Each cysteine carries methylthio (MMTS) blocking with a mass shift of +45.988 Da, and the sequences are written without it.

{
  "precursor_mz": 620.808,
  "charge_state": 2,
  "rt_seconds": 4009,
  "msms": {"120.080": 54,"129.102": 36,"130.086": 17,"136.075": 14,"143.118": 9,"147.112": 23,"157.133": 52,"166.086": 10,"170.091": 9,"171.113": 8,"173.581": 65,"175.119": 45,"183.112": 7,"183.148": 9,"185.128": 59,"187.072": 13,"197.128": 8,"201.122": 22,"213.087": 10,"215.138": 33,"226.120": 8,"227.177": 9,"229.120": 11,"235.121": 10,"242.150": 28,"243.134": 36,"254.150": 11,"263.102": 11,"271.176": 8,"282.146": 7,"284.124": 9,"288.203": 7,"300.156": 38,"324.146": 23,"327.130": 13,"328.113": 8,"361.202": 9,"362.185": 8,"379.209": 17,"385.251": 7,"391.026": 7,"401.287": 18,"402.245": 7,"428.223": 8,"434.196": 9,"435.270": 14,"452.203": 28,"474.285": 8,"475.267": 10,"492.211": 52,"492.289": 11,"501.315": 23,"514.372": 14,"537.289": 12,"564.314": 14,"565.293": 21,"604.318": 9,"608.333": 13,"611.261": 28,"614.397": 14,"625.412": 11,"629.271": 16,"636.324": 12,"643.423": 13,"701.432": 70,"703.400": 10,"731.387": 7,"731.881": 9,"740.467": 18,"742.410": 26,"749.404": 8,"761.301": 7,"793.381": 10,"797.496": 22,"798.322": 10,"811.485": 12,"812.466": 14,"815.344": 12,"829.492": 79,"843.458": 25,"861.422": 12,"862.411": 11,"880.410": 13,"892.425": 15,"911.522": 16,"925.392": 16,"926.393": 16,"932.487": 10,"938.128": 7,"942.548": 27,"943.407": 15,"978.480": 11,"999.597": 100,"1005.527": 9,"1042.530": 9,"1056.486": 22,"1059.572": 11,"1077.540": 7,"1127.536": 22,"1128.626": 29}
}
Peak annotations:
  166.086 y1 +F
  492.211 y4 +PDN
  629.271 y5 +H
  815.344 y6 +W
  943.407 y7 +Q
  1056.486 y8 +L
  1127.536 y9 +A
  185.128 b2 +LA
  749.404 b6
  263.102 y2-NH3
  611.261 y5-H2O
  798.322 y6-NH3
  925.392 y7-H2O
  926.393 y7-NH3
  731.387 b6-H2O
  157.133 a2
  327.130 PDN internal
  452.203 QWH internal
  120.080 imm F
Rank 1: LALQWHPDNF (99%)
Modified residues: none | Elemental formula: C59H81N15O15 | Calculated mass: 1239.6037 Da | Matched intensity: 24% | Bonds covered: 7 of 9 | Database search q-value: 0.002 | Protein: DnaJ homolog subfamily C member 3 (Dnajc3, Q91YW3) | Protein positions: 417-426 | Neutral mass: 1239.601 Da | Peptide ends: one end was not made by the enzyme | Order not fixed by the main ion series: P7-N9

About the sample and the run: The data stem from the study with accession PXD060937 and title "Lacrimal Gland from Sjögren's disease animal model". The sample was prepared from Mus musculus. The study compares the lacrimal gland proteome of a mouse model of Sjögren's disease and aqueous-deficient dry eye with wild-type control mice. Lacrimal glands from 38-week-old male NOD-derived NOR/LtJ mice and age- and sex-matched BALB/c controls were analysed by label-free quantitative proteomics. Sample conditions: material: lacrimal gland; strain: BALB/c; health: healthy control; time: 38 weeks of age; extract: urea lysate, S-Trap tryptic digest. The enzyme used for digestion was trypsin. Mass spectrometer: Orbitrap Fusion ETD. Fragmentation method: HCD.